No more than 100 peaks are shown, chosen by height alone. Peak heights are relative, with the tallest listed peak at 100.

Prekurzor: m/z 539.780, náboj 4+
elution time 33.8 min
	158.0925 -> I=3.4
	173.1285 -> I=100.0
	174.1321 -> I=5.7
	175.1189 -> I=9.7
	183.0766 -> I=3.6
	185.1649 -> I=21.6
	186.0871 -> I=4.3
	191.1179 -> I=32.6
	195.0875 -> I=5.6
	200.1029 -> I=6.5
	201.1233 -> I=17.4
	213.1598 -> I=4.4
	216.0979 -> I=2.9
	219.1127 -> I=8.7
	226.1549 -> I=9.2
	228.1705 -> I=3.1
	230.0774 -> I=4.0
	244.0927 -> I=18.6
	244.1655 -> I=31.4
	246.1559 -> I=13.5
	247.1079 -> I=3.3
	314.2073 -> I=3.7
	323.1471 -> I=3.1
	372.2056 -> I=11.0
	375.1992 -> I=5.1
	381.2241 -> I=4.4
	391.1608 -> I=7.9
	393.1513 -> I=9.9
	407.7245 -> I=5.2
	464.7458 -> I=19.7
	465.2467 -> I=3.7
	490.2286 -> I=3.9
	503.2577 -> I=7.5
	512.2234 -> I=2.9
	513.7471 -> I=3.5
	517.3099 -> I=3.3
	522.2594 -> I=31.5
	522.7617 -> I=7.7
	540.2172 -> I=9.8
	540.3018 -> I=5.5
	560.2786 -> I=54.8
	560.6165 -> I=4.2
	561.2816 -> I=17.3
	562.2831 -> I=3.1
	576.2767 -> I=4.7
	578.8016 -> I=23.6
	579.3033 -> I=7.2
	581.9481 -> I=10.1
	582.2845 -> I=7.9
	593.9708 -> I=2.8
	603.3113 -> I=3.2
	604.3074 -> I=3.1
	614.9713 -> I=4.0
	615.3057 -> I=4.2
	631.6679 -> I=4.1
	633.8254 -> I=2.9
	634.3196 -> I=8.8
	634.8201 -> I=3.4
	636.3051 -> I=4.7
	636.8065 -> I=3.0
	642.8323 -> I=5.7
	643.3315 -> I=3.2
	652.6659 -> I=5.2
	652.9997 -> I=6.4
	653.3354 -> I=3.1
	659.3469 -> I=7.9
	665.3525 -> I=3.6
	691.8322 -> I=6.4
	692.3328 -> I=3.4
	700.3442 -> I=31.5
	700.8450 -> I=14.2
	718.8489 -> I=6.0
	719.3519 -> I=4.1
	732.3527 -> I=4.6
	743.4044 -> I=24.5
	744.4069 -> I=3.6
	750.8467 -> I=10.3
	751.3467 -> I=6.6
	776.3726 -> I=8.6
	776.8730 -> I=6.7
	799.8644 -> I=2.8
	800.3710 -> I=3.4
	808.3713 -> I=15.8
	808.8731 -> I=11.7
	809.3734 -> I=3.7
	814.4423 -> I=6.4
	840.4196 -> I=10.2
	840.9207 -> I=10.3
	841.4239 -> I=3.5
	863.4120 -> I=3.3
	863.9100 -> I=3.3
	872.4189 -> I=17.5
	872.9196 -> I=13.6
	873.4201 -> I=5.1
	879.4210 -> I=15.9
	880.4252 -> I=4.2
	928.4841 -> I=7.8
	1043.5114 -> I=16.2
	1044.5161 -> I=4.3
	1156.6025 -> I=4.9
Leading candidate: SILVKDTQAM[Oxidation]KEMHFHPK (fairly high, 90%); else SILVKDTQAMKEM[Oxidation]HFHPK (very low, 5%)
Mods: oxidation on M10
Calculated monoisotopic mass: 2155.0918 Da
Intensity explained: 39%
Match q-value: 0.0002
Species: Homo sapiens
Order taken from the database: S1-I2, D6-Q8, A9-M13, H14-F15, P17-K18
Matched peaks (top candidate): 173.1285 (a2), 174.1321 (a2 M+1), 191.1179 (y3++), 201.1233 (b2), 226.1549 (y2-H2O), 244.1655 (y2), 314.2073 (b3), 381.2241 (y3), 581.9481 (y14+++), 582.2845 (y14+++ M+1), 604.3074 (y10-CH4SO++), 614.9713 (y15+++), 615.3057 (y15+++ M+1), 636.3051 (y10++), 636.8065 (y10++ M+1), 652.6659 (y16+++), 652.9997 (y16+++ M+1), 653.3354 (y16+++ M+2), 665.3525 (y5), 776.3726 (y13-CH4SO++), 776.8730 (y13-CH4SO++ M+1), 799.8644 (y13-NH3++), 800.3710 (y13-NH3++ M+1), 808.3713 (y13++), 808.8731 (y13++ M+1), 809.3734 (y13++ M+2), 840.4196 (y14-CH4SO++), 840.9207 (y14-CH4SO++ M+1), 841.4239 (y14-CH4SO++ M+2), 863.4120 (y14-H2O++), 863.9100 (y14-H2O++ M+1), 872.4189 (y14++), 872.9196 (y14++ M+1), 873.4201 (y14++ M+2)

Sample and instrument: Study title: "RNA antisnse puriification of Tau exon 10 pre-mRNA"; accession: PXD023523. The sample was prepared from Homo sapiens. Experimental condition: strain: SH-SY5Y; material: cells; genotype: stably expressing Tau minigene; treatment: GAPDH mRNA probe pull-down (control); extract: RNA antisense purification after UV crosslinking. Cleaved with trypsin. The fragmentation method was HCD, and the measurements were made on Q Exactive HF.